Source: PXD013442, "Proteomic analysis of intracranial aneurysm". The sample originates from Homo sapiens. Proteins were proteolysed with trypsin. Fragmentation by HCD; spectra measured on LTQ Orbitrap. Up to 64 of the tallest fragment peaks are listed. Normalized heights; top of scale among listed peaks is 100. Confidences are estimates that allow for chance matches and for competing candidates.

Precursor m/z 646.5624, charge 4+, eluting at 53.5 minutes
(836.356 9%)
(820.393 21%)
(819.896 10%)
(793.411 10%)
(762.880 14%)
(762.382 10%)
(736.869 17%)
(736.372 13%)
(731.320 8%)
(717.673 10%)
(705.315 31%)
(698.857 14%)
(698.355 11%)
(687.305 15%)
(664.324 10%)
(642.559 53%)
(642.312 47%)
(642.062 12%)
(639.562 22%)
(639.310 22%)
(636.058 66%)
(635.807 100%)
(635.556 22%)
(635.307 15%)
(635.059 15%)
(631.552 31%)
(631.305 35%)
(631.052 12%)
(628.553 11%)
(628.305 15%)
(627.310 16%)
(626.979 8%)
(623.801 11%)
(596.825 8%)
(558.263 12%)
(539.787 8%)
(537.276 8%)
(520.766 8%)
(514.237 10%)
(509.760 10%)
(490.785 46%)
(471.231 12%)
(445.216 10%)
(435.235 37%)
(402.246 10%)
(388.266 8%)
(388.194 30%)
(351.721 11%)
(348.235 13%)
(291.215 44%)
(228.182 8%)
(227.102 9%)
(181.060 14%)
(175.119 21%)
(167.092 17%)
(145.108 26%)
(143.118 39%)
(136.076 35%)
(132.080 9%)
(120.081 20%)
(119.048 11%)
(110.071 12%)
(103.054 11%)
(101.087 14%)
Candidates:
1) (itraq4)-GGETSEMYLIQPDSSVK(itraq4)PYR with a calcium ion in place of two protons (+37.947 Da) (unlocalised): weak
Explained peaks: Y immonium 136.076; cleaved tag 145.108; y1 175.119; b3 388.194; y3 435.235; b4-H2O 471.231; y7++ 490.785; b5-H2O 558.263; y14+++ 626.979; y14+++ iso1 627.310; precursor-H2O++++ 642.062; precursor-NH3++++ 642.312; precursor-NH3++++ iso1 642.559; b6-H2O 687.305; b6 705.315; y11++ 736.372; y11++ iso1 736.869; b7 836.356